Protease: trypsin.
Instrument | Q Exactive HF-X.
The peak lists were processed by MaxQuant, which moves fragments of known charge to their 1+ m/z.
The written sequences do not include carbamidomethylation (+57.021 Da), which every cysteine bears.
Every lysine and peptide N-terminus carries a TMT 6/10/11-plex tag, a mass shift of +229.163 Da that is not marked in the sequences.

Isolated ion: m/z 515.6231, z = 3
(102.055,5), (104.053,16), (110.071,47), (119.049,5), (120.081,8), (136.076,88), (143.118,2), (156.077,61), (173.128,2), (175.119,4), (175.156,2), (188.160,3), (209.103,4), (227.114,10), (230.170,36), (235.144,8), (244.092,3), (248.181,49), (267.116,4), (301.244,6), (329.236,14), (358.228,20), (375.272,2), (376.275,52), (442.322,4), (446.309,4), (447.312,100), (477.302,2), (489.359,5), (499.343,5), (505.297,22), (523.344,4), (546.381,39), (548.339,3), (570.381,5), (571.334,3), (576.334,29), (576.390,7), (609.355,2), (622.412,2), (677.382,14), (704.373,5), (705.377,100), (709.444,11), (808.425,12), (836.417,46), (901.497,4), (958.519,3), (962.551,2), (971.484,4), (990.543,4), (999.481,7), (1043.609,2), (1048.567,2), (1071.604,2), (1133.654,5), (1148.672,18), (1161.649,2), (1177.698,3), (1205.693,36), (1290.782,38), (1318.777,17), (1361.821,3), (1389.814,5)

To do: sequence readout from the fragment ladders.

For the precursor at m/z 515.6231 in charge state 3+, the neutral mass is 1543.847 Da.

y ions in order from the C-terminus, measured from water plus a proton (19.018):
y1 376.275: +357.257 = K(+229.16)
y2 447.312: +71.037 = A
y3 546.381: +99.069 = V
y4 709.444: +163.063 = Y
From the last y ion to the whole peptide (MH+): 835.41 = a gap (residues unknown)

b series, N-terminal residue first, counted from a proton (1.007):
b1 358.228: +357.221 = Q with the terminal +229.16
b2 505.297: +147.069 = F
b3 576.334: +71.037 = A
b4 705.377: +129.043 = E
b5 836.417: +131.040 = M
b6 999.481: +163.064 = Y
What is left from the last b ion to MH+ less water: 527.36 = a gap (residues unknown)

Match: QFAEMYVAK, calculated mass 1543.847 Da.

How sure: near certain, 99%
Matched peaks: immonium E at 102.06; immonium M at 104.05; immonium F at 120.08; immonium Y at 136.08; intact tag at 230.17; b1 at 358.23; y1 at 376.28; y2 at 447.31; a2 at 477.30; b2 at 505.30; y3 at 546.38; a3 at 548.34; b3 at 576.33; a4 at 677.38; b4 at 705.38; y4 at 709.44; a5 at 808.43; b5 at 836.42; a6 at 971.48; b6 at 999.48